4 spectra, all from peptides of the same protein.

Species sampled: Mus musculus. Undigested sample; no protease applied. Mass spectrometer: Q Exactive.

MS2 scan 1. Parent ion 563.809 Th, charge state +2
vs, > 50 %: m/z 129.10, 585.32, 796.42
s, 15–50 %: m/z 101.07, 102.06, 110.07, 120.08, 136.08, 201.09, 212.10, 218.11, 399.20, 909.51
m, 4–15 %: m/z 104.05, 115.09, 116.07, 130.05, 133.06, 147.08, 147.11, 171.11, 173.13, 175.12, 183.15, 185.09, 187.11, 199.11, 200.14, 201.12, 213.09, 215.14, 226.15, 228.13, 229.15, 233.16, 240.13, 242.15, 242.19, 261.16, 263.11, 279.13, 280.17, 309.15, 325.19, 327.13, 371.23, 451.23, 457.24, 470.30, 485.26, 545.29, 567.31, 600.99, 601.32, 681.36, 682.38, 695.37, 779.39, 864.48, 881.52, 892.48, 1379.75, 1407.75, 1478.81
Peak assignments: 101.07 [imm Q] | 102.06 [imm E] | 201.09 [y2-NH3] | 218.11 [y2] | 242.19 [b2] | 325.19 [PNI internal] | 327.13 [DPN internal] | 371.23 [b3] | 470.30 [b4] | 567.31 [b5-H2O] | 585.32 [b5] | 682.38 [b6] | 779.39 [b7-NH3] | 796.42 [b7] | 892.48 [b8-NH3] | 909.51 [b8]
Possible identities:
#1 KLEVDPNIQA, almost certain, 99%

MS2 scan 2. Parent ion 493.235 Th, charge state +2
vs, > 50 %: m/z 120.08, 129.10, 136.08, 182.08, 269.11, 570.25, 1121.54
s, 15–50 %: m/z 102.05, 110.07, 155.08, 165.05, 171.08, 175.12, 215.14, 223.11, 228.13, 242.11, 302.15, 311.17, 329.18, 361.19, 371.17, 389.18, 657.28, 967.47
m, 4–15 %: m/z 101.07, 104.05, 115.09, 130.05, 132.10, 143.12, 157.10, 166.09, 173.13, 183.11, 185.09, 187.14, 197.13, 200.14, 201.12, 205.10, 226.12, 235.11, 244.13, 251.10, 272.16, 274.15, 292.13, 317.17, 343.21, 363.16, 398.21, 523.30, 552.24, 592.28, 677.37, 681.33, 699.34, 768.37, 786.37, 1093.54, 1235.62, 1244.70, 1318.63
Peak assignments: 120.08 [imm F] | 136.08 [imm Y] | 182.08 [y1] | 200.14 [a3] | 228.13 [b3] | 242.11 [SPG internal] | 251.10 [y2-H2O] | 269.11 [y2] | 292.13 [GFS internal] | 302.15 [PGF internal] | 311.17 [b4-H2O] | 329.18 [b4] | 389.18 [SPGF internal] | 552.24 [y5-H2O] | 570.25 [y5] | 657.28 [y6] | 699.34 [b8-H2O] | 786.37 [b9-H2O]
Possible identities:
#1 GGLTSPGFSY, almost certain, 99%

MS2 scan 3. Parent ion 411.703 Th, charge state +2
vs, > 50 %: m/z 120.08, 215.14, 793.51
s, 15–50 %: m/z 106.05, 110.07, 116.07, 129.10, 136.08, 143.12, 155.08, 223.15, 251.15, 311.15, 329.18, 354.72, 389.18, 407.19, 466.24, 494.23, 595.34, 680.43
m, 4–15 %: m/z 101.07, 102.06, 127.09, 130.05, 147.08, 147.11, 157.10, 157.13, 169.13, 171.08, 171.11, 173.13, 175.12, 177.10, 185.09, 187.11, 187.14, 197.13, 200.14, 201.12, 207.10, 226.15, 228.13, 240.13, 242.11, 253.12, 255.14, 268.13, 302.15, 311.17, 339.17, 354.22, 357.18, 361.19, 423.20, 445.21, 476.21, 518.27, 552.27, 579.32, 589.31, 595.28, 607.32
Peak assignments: 106.05 [y1] | 120.08 [imm F] | 200.14 [a3] | 228.13 [b3] | 242.11 [SPG internal] | 253.12 [y2] | 302.15 [PGF internal] | 311.17 [b4-H2O] | 329.18 [b4] | 389.18 [y4-H2O] | 407.19 [y4] | 476.21 [y5-H2O] | 494.23 [y5] | 552.27 [b7-H2O] | 595.28 [y6]
Possible identities:
#1 GGLTSPGFS, almost certain, 99%

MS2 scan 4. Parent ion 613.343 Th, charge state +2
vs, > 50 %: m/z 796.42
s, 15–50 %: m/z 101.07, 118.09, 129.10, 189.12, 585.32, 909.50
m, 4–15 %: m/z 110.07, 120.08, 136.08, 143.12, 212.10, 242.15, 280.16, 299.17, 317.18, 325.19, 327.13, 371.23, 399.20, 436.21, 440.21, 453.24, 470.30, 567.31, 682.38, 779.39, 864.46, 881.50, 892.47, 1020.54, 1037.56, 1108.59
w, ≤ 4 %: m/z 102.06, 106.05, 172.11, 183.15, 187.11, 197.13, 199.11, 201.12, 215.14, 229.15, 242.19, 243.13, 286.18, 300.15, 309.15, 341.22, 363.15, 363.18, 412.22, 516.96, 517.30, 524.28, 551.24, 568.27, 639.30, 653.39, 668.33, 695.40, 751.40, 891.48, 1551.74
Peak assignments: 101.07 [imm Q] | 102.06 [imm E] | 118.09 [y1] | 189.12 [y2] | 212.10 [PN internal] | 215.14 [LE-CO internal] | 242.15 [IQ internal] | 242.19 [b2] | 243.13 [LE internal] | 299.17 [y3-H2O] | 300.15 [y3-NH3] | 317.18 [y3] | 325.19 [PNI internal] | 327.13 [DPN internal] | 371.23 [b3] | 440.21 [DPNI internal] | 470.30 [b4] | 524.28 [PNIQA internal] | 567.31 [b5-H2O] | 585.32 [b5] | 682.38 [b6] | 779.39 [b7-NH3] | 796.42 [b7] | 881.50 [a8] | 891.48 [b8-H2O] | 892.47 [b8-NH3] | 909.50 [b8] | 1037.56 [b9] | 1108.59 [b10]
Possible identities:
#1 KLEVDPNIQAV, almost certain, 99%

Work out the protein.
Keratin, type II cytoskeletal 8 (Krt8, P11679).

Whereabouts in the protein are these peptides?
KLEVDPNIQA (83-92), KLEVDPNIQAV (83-93), GGLTSPGFS (434-442), GGLTSPGFSY (434-443).

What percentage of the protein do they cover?
Sequence coverage is 4% (21 of 490 residues).